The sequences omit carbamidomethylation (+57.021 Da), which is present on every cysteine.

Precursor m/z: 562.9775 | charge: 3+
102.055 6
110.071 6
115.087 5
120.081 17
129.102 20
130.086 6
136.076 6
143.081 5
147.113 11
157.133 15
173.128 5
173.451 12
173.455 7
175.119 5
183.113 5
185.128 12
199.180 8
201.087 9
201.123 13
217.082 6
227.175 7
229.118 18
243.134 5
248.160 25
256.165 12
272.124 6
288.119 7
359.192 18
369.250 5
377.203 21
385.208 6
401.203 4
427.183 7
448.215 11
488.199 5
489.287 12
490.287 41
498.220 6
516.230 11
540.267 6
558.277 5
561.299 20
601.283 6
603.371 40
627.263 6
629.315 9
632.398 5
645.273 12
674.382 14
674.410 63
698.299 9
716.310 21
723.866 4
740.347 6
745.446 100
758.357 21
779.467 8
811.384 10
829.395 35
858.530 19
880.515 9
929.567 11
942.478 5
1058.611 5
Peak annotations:
147.113,y1 +K
248.160,y2 +T
377.203,y3 +E
490.287,y4 +I
603.371,y5 +L
674.410,y6 +A
745.446,y7 +A
858.530,y8 +I
929.567,y9 +A
1058.611,y10 +E
229.118,b2 +ID
558.277,b5 +LSE
629.315,b6 +A
758.357,b7 +E
829.395,b8 +A
942.478,b9 +I
129.102,y1-H2O
130.086,y1-NH3
359.192,y3-H2O
540.267,b5-H2O
740.347,b7-H2O
811.384,b8-H2O
201.123,a2
115.087,int(AA-CO)
143.081,int(AA)
157.133,int(AI-CO)
185.128,int(AI)
199.180,int(LI-CO)
201.087,int(EA)
217.082,int(SE)
227.175,int(LI)
243.134,int(IE)
256.165,int(AIA)
272.124,int(AEA)
288.119,int(SEA)
369.250,int(IAAL)
385.208,int(AEAI)
401.203,int(LSEA)
102.055,E immonium
Putative IDs:
#1 IDLSEAEAIAALIETK, 0.99
Modified residues: none; Calculated mass: 1685.9087 Da; Error: +1.1 ppm; Cleavages seen: 12 of 15; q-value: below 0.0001; Source protein: tRNA modification GTPase MnmE (mnmE, A0AA86AMP8); Protein's organism: Sulfurospirillum multivorans

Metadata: Species listed for the study: Sulfurospirillum multivorans and Sulfurospirillum cavolei NBRC 109482. The sample: material: cells; extract: crude extract, short SDS gel cleanup. The proteins were cleaved with trypsin. Recorded with HCD fragmentation (instrument: Orbitrap Fusion).